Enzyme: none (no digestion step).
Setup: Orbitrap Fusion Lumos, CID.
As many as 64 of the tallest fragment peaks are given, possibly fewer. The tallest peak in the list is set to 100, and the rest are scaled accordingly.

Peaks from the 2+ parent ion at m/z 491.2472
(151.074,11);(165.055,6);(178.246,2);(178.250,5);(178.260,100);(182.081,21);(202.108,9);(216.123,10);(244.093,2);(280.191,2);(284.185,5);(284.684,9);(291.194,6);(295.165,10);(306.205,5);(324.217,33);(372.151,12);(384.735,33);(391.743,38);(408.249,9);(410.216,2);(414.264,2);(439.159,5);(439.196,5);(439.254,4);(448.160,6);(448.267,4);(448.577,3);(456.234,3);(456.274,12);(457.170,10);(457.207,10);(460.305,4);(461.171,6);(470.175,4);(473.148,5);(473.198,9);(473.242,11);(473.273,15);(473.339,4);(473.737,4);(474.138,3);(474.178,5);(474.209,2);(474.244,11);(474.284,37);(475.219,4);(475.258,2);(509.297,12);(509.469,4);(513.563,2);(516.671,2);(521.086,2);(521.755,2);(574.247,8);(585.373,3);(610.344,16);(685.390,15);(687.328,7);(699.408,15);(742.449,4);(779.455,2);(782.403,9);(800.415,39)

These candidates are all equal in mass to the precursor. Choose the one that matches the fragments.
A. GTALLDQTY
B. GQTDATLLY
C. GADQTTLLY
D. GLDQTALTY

Chosen: C (GADQTTLLY).

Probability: 99%
What each peak is: b8 800.42, y1 182.08, y5 610.34, y4 509.30, b4 372.15, y2 295.17, b5 473.20, y3 408.25, b8-H2O 782.40, b6 574.25, b7 687.33, b3 244.09